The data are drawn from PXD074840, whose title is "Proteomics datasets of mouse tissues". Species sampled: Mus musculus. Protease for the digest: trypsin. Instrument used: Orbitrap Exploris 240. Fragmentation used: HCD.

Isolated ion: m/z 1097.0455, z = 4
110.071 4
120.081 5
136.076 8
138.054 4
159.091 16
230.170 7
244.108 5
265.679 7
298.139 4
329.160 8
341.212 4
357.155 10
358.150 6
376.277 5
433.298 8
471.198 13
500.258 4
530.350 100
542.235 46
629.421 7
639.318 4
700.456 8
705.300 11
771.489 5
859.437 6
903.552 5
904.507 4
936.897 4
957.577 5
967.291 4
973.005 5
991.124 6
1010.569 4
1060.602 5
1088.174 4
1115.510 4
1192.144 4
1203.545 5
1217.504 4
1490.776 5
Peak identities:
  376.277 y1 +K[+229.1629]
  433.298 y2 +G
  530.350 y3 +P
  265.679 y3++
  629.421 y4 +V
  700.456 y5 +A
  771.489 y6 +A
  957.577 y7 +W
  1010.569 y15++
  357.155 b3 +[+42.0106]-AGW
  471.198 b4 +N
  542.235 b5 +A
  705.300 b6 +Y
  1115.510 b10-H2O
  329.160 a3
  244.108 GW internal
  358.150 GWN internal
  136.076 imm. Y
  159.091 imm. W
  230.170 tag ion
Sequence: [+42.0106]-AGWNAYIDSLMADGTC[+57.0215]QDAAIVGYK[+229.1629]DSPSVWAAVPGK[+229.1629], probability 90%
Calculated mass: 4384.1550 Da; Bonds covered: 12 of 36; Protein match: Profilin-1 (Pfn1, P62962); Species: Mus musculus